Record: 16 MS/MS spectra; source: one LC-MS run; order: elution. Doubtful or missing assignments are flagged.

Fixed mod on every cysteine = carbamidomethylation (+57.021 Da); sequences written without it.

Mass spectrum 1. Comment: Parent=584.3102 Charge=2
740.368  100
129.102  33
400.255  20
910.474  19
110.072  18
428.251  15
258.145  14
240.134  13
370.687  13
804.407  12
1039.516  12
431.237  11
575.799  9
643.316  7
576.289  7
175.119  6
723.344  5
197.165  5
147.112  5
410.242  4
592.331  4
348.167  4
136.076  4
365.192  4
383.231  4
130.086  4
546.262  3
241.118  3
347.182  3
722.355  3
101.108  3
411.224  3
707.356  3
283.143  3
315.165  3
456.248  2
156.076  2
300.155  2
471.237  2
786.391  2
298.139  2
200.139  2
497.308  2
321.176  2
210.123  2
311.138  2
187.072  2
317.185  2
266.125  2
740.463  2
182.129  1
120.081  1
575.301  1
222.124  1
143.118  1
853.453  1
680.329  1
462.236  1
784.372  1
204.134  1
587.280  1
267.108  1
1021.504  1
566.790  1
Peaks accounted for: y1 +K (147.112), y6 (740.368), y6^2 (370.687), y7 +I (853.453), y8 +G (910.474), y9 +E (1039.516), b2 +KE (258.145), b3 +G (315.165), b4 +I (428.251), b9 (1021.504), y1-H2O (129.102), y1-NH3 (130.086), y6-H2O (722.355), y6-NH3 (723.344), b2-H2O (240.134), b2-NH3 (241.118), b3-NH3 (298.139), b4-H2O (410.242), b4-NH3 (411.224), a1 (101.108), a4 (400.255), prec-H2O^2 (575.301), prec-NH3^2 (575.799), internal-EG (187.072), internal-EGI (300.155), imm H (110.072)
Possible identities:
#1 KEGIVQNHDK | 0.35
Likely also present: QVHPDTGISSK, 2+, precursor 584.80. Ions: y3 (321.176), b3 (365.192), y6 (592.331), y7 (707.356), y8 (804.407)

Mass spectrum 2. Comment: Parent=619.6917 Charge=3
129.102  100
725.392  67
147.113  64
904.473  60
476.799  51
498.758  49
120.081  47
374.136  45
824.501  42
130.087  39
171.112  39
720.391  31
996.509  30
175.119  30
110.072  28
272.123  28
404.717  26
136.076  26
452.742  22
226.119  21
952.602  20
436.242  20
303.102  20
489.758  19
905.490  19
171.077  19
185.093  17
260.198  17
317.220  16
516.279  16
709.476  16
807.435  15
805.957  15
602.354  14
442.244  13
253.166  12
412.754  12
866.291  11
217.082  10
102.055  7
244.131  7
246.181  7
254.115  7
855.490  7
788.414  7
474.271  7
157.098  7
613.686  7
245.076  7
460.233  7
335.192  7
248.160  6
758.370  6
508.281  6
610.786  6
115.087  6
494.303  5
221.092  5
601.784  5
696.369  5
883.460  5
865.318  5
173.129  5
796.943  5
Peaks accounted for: none
Possible identities: no reliable match

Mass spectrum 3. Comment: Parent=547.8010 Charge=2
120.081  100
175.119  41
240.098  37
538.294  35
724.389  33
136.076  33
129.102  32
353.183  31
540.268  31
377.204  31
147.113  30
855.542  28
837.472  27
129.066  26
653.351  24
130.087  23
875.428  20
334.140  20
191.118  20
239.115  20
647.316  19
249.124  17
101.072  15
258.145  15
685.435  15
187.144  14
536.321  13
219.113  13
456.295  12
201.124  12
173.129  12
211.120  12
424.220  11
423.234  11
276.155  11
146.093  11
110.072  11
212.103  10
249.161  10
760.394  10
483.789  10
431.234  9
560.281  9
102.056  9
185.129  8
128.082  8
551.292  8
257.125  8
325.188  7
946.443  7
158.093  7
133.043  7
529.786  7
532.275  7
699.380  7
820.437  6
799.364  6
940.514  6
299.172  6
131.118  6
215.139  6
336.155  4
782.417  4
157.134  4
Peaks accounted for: none
Possible identities: unknown
Seems to contain ions of: FADLSEAANR, 2+, precursor 547.27. Ions: y1 (175.119), b2 (219.113), b3 (334.140), y4 (431.234), y5 (560.281), y7 (760.394), y8 (875.428)

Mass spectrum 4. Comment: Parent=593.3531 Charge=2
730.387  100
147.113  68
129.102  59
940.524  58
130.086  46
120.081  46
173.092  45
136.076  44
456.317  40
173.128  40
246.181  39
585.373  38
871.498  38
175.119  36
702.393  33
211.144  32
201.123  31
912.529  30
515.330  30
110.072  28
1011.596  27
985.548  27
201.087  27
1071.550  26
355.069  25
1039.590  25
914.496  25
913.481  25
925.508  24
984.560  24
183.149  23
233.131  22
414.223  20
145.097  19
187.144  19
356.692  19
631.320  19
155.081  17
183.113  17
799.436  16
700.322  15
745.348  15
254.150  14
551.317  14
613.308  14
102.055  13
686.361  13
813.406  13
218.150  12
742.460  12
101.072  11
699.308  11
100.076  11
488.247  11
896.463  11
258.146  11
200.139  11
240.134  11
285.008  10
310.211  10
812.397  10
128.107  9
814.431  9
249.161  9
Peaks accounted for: y1 +K (147.113), y2 +V (246.181), y4 +PL (456.317), b5 (631.320), b6 +V (730.387), b7^2 +P (414.223), b8 +L (940.524), b9 +V (1039.590), y1-H2O (129.102), y1-NH3 (130.086), b5-H2O (613.308), b6-H2O^2 (356.692), a6 (702.393), a8 (912.529), a9 (1011.596), internal-VPL (310.211), imm E (102.055), imm F (120.081)
Possible identities:
#1 REFPTVPLVK | 0.80

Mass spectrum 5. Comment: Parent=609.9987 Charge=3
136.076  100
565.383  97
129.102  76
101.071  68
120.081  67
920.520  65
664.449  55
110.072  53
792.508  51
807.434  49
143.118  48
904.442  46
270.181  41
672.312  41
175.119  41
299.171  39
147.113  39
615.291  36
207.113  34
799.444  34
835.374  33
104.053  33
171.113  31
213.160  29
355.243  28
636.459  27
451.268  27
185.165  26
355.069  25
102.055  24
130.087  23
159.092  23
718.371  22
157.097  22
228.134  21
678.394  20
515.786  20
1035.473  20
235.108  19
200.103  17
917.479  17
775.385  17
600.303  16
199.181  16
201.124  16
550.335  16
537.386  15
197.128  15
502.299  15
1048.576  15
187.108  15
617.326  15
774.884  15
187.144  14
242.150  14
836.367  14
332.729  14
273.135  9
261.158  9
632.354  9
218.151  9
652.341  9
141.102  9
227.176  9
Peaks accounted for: y1 +K (147.113), y2 +A (218.151), y5 +ANV (502.299), y6 +D (617.326), y7 +T (718.371), y9 +GE (904.442), y10 +M (1035.473), b3 +RVV (355.243), b5 +PL (565.383), b6 +V (664.449), b6^2 (332.729), b7 +Q (792.508), y1-H2O (129.102), y1-NH3 (130.087), y2-NH3 (201.124), y6-NH3 (600.303), b2-NH3^2 (120.081), a5 (537.386), a6 (636.459), imm Q (101.071), imm E (102.055), imm M (104.053)
Possible identities:
#1 RVVPLVQMGETDANVAK as its M+1 isotope | 0.90
PTMs: none
Likely also present: VAQLEQVYIR, 2+, precursor 609.85. Ions: b2 (171.113), y1 (175.119), b3 (299.171), y3 (451.268), y4 (550.335), y5 (678.394), y6 (807.434), y7 (920.520), y8 (1048.576)

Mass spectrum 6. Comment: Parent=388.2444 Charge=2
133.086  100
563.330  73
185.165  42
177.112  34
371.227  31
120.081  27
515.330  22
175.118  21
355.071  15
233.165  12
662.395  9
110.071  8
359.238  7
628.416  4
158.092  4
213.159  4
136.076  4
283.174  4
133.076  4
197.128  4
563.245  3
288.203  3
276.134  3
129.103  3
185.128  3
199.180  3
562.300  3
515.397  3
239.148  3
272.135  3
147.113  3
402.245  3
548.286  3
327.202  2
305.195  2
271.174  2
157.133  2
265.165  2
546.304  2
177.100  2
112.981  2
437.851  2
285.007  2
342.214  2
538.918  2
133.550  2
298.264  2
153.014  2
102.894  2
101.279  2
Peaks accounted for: y1 +R (175.118), y2 +L (288.203), y3 +A (359.238), y5 +GF (563.330), y6 +V (662.395), b2 +LV (213.159), y1-NH3 (158.092), y2-NH3 (271.174), y3-NH3 (342.214), y5-NH3 (546.304), a2 (185.165), internal-GFA (276.134), imm F (120.081)
Possible identities:
#1 LVGFALR | 0.85
PTMs: none | Mass error: -1.2 ppm

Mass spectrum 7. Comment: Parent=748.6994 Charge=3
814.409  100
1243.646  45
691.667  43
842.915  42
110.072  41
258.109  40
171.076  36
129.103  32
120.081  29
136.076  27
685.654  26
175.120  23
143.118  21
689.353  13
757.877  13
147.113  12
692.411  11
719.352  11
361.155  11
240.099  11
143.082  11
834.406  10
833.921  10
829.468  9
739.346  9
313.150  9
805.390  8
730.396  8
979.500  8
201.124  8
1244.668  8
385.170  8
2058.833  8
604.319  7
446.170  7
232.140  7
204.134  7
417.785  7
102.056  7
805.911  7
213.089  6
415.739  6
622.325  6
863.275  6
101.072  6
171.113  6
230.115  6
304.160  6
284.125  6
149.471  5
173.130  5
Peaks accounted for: none
Possible identities: not identified

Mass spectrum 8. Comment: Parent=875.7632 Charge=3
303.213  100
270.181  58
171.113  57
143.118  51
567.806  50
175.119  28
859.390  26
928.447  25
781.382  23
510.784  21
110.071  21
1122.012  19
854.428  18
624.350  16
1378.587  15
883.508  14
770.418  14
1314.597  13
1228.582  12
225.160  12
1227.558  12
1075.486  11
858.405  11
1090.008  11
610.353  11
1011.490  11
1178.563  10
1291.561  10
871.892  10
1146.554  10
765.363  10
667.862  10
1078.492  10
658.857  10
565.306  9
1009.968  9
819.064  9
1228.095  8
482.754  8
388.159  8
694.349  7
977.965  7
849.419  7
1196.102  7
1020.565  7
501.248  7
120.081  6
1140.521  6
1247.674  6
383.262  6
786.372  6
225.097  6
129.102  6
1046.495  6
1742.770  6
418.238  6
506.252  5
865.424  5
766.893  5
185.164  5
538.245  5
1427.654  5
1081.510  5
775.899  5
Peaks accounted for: y1 +R (175.119), y2 +K (303.213), y3 +D (418.238), y4 +F (565.306), y5 +E (694.349), y6 +S (781.382), y7 +F (928.447), y8 +M[Oxidation] (1075.486), y8^2 (538.245), y10 +SE (1291.561), y11 +S (1378.587), y14 +HNL (1742.770), y14^2 (871.892), y16^2 +YI (1009.968), y17^2 +H (1078.492), y18^2 +S (1122.012), y19^2 +L (1178.563), y20^2 +V (1228.095), y20^3 (819.064), b2 +AV (171.113), b3 +V (270.181), b4 +L (383.262), b7 +SHY (770.418), b8 +I (883.508), b9 +H (1020.565), b9^2 (510.784), b10^2 +N (567.806), b11 +L (1247.674), b11^2 (624.350), b12^2 +S (667.862), b14^2 +SE (775.899), b15^2 +M[Oxidation] (849.419), y8-CH4SO (1011.490), y10-CH4SO (1227.558), y11-CH4SO (1314.597), y16-CH4SO^2 (977.965), y17-CH4SO^2 (1046.495), y18-CH4SO^2 (1090.008), y19-CH4SO^2 (1146.554), b12-H2O^2 (658.857), b14-H2O^2 (766.893), a2 (143.118), prec-CH4SO^3 (854.428), internal-SH (225.097), internal-SHY (388.159), internal-LSHY (501.248), imm H (110.071), imm F (120.081)
Possible identities:
#1 AVVLSHYIHNLSSEM[Oxidation]FSEFDKR | 0.99
PTMs: oxidation on M15 | Mass error: -0.6 ppm

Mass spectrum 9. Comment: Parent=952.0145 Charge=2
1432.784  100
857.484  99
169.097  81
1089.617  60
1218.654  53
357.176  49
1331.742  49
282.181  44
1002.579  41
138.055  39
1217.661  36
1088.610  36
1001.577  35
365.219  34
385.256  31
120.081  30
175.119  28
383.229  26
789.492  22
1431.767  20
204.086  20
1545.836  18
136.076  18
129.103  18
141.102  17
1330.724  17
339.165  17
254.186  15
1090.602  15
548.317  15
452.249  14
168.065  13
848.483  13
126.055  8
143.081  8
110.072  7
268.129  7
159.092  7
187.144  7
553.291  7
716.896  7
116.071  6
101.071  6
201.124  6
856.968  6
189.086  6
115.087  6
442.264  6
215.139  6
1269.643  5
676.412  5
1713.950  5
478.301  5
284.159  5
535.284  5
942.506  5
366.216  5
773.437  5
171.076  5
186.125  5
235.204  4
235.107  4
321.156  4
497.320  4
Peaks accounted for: none
Possible identities: not identified
Seems to contain ions of: STPAITLESPDIKYPLR, 2+, precursor 951.02. Ions: y1 (175.119), b2 (189.086), b4 (357.176), y3 (385.256), y4 (548.317), y5 (676.412), y8 (1001.577), y9 (1088.610)

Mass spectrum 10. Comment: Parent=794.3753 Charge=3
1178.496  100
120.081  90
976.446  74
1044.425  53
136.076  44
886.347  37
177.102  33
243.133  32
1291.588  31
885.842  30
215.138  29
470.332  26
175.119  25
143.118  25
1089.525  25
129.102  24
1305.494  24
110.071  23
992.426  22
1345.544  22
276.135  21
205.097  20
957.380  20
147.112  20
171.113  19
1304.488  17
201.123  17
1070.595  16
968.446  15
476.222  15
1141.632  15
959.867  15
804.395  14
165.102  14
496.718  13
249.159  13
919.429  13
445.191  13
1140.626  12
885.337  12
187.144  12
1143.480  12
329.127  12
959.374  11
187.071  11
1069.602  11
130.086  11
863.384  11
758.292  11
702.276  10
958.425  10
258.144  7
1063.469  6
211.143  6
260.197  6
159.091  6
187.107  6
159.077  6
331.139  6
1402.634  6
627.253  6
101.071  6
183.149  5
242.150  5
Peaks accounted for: none
Possible identities: unknown

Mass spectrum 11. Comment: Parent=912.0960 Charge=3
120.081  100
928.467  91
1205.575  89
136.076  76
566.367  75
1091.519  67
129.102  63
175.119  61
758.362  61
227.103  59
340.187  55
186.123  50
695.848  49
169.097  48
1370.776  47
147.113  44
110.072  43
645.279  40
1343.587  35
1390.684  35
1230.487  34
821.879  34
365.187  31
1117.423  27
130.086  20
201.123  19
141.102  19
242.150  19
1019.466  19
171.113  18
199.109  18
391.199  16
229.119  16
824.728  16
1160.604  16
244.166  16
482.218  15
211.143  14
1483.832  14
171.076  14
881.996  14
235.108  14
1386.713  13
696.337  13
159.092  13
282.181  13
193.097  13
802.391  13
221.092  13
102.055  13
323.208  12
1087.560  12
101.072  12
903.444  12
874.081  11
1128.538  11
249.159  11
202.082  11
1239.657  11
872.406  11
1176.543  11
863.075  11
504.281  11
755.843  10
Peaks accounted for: none
Possible identities: no confident match

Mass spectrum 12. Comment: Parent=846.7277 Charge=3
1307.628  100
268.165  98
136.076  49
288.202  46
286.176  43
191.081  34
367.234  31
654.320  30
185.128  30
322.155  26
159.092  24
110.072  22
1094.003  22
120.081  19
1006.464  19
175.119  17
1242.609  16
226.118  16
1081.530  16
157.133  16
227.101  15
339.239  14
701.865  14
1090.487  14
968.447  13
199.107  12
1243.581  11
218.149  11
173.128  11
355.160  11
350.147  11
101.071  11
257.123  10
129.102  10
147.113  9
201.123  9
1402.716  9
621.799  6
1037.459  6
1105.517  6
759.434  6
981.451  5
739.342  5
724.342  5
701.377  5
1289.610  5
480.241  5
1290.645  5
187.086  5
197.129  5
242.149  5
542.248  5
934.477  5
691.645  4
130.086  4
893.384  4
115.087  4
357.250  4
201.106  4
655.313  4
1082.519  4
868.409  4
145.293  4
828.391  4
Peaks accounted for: none
Possible identities: no peptide assigned

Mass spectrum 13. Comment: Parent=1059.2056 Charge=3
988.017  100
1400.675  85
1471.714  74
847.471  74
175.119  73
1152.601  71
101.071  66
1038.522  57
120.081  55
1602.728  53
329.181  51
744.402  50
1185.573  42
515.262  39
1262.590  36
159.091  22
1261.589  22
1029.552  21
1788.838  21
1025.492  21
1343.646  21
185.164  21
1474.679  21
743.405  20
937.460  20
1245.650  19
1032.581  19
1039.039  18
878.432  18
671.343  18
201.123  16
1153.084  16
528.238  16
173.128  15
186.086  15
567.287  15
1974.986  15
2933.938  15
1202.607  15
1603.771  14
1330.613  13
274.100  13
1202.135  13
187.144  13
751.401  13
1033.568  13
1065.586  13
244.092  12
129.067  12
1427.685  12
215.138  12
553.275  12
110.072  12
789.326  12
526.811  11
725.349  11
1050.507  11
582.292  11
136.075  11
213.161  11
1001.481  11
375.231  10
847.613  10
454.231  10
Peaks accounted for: y1 +R (175.119), y7 (847.471), y9 +GK (1032.581), y17^2 (988.017), y20^2 +EVT (1152.601), y21^2 +V (1202.135), y22^2 +S (1245.650), b2 +IV (213.161), b10 (1001.481), b14 (1427.685), y18-H2O^2 (1029.552), a2 (185.164), internal-PENL (454.231), internal-PENLQ (582.292), imm Q (101.071), imm F (120.081)
Possible identities:
#1 IVSGEAESVEVTPENLQDFVGKPVFTVER | 0.90
PTMs: none | Mass error: -4.2 ppm

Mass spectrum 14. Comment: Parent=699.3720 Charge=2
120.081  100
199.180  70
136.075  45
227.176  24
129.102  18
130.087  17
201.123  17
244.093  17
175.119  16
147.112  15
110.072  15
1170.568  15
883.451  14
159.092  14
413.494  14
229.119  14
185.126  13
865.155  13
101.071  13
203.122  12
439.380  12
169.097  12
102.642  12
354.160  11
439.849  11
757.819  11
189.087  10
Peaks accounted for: none
Possible identities: no peptide assigned

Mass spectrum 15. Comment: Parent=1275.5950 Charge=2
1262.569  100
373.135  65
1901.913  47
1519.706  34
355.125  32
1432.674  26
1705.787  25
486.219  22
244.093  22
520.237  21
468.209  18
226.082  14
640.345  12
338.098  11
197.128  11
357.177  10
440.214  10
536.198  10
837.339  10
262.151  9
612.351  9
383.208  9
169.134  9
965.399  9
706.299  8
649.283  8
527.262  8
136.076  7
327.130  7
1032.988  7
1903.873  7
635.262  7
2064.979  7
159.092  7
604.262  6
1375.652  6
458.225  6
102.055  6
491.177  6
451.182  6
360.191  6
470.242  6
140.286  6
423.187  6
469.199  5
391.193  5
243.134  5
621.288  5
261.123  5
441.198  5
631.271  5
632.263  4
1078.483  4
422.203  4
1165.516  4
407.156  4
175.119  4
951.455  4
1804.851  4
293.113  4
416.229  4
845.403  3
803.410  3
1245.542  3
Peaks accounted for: y1 +R (175.119), y2 +S (262.151), y3 +E (391.193), y4 +E (520.237), y5 +D (635.262), y6 +A (706.299), y7 +M (837.339), y8 +Q (965.399), y9 +L (1078.483), y10 +S (1165.516), y11 +P (1262.569), y12 +L (1375.652), y13 +G (1432.674), y14 +S (1519.706), y15 +W (1705.787), y16 +V (1804.851), y17 +P (1901.913), y17^2 (951.455), y18 +Y (2064.979), y18^2 (1032.988), b2 +EN (244.093), b3 +E (373.135), b4 +I (486.219), b5 +Y (649.283), b7 +PV (845.403), y11-NH3 (1245.542), b2-H2O (226.082), b3-H2O (355.125), b4-H2O (468.209), b5-H2O (631.271), b5-NH3 (632.263), a1 (102.055), a4 (458.225), a5 (621.288), internal-PV-CO (169.134), internal-PV (197.128), internal-EI (243.134), internal-YP (261.123), internal-NEI (357.177), internal-YPV (360.191), internal-PVW (383.208), internal-PVWS (470.242), internal-PVWSG (527.262), internal-PVWSGL (640.345), imm Y (136.076), imm W (159.092)
Possible identities:
#1 ENEIYPVWSGLPSLQMADEESR | 0.99
PTMs: none | Mass error: +0.4 ppm

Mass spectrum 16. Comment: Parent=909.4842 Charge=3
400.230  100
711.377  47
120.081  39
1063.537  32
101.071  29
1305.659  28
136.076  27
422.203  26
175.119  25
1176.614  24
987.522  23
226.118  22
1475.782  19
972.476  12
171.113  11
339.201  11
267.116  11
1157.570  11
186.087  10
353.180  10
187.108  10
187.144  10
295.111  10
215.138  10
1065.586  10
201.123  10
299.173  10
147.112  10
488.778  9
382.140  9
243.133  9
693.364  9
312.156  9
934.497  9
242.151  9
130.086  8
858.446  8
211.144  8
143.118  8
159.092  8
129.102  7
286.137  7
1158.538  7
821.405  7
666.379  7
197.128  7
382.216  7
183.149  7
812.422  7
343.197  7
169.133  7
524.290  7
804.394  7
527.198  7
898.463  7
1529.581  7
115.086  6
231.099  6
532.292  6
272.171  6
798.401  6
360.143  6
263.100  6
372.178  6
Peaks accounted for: none
Possible identities: no reliable match

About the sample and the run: The biological material was derived from Homo sapiens. Frozen tumor tissue digested with trypsin; label-free nanoLC-MS/MS on Ultimate 3000 RSLC with EASY-Spray C18 50 cm column coupled to Q Exactive Plus, data-dependent top-15 HCD acquisition. The sample: material: tumor tissue; clinical group: adamantinomatous craniopharyngioma. Digestion was done with trypsin. Peptides were fragmented with HCD and the spectra were recorded on Q Exactive Plus.